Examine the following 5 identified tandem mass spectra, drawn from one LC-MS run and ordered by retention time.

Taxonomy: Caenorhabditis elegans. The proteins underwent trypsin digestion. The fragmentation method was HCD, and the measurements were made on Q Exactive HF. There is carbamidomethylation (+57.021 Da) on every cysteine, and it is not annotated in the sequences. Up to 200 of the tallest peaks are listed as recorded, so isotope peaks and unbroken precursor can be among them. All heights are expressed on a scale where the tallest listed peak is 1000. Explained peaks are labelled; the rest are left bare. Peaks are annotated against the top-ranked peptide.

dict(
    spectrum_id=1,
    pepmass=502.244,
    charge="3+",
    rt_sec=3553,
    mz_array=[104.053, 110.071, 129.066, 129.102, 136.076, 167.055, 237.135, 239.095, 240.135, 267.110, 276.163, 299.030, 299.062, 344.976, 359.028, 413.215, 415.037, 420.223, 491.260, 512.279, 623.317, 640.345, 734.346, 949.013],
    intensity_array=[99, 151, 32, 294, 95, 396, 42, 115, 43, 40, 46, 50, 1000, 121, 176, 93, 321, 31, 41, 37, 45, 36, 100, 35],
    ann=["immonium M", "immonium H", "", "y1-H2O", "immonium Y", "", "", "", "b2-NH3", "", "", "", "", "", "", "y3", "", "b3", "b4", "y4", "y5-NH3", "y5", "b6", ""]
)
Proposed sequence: KQYAQDMQVHEK
Confidence in the match: 99%
Other possibilities: none found
PTMs: none | Monoisotopic mass: 1503.7140 Da | Order taken from the database: K1-Y3, Q5-D6, H10-K12

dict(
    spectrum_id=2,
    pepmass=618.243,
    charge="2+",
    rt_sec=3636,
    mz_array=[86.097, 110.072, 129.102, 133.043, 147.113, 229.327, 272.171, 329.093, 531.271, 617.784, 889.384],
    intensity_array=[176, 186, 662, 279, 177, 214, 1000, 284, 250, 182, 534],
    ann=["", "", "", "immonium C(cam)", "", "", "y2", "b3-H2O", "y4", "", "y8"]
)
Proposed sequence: EGCGDDACVPR
Confidence in the match: 90%
Other possibilities: none found
PTMs: only the fixed ones | Monoisotopic mass: 1234.4707 Da | Order taken from the database: E1-C3, G4-A7, C8-V9, P10-R11

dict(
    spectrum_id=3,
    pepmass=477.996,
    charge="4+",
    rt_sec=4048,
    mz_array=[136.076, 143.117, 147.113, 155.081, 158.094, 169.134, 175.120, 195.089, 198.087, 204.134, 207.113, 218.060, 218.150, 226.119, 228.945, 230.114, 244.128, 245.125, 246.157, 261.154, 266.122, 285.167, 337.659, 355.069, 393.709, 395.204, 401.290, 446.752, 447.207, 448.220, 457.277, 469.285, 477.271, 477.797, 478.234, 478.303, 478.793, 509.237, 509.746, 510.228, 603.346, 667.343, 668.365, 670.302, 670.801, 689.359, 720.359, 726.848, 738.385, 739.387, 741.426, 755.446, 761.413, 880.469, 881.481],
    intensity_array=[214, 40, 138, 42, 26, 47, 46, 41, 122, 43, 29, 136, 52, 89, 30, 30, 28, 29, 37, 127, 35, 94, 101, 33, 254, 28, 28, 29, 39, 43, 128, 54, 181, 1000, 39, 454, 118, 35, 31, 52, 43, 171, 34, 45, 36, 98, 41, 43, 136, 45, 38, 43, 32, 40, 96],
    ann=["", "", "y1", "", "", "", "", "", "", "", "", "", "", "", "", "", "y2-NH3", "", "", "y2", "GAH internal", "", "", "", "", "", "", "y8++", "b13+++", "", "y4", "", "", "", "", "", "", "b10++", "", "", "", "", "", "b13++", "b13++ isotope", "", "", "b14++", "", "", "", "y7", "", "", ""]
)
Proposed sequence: AGAHHCLGNVHANLPVNK
Confidence in the match: 90%
Other possibilities: none found
PTMs: only the fixed ones | Monoisotopic mass: 1907.9537 Da | Order taken from the database: A1-V10, A12-N13, P15-V16

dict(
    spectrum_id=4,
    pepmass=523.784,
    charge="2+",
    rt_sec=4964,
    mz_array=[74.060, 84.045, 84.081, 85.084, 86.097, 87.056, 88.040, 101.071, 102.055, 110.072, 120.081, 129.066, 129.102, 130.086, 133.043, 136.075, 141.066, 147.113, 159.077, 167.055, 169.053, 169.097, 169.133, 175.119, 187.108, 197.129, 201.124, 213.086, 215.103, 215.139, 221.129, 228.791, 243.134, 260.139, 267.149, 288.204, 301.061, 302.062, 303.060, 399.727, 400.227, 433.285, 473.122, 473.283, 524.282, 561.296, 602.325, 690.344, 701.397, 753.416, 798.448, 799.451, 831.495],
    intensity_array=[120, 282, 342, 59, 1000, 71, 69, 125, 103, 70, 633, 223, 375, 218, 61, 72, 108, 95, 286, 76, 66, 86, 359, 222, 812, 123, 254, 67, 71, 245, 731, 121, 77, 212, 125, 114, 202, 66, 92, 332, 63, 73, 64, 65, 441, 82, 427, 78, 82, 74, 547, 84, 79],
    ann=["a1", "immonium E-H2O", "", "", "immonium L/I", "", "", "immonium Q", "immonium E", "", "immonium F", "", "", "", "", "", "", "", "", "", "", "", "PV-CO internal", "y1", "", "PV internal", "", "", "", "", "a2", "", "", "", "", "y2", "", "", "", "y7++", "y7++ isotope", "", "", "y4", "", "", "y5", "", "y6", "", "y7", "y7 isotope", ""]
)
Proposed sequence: TFPVEGQLR
Confidence in the match: 99%
Other possibilities: none found
PTMs: none | Monoisotopic mass: 1045.5556 Da | Order taken from the database: T1-F2, G6-Q7

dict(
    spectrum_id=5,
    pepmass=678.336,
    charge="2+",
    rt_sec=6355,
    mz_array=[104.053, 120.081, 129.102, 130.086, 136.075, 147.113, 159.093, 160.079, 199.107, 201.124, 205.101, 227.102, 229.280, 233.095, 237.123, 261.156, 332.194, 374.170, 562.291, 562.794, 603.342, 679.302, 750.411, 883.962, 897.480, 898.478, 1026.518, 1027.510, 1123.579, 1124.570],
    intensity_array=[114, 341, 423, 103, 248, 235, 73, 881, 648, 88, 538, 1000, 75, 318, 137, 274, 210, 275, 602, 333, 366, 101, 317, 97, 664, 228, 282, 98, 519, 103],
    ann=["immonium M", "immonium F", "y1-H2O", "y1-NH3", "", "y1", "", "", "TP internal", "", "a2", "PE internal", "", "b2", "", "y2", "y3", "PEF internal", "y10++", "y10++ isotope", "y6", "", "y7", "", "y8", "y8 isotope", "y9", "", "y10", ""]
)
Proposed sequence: MTPEFFGTIANK
Confidence in the match: 99%
Other possibilities: none found
PTMs: none | Monoisotopic mass: 1354.6591 Da | Order taken from the database: M1-T2, G7-I9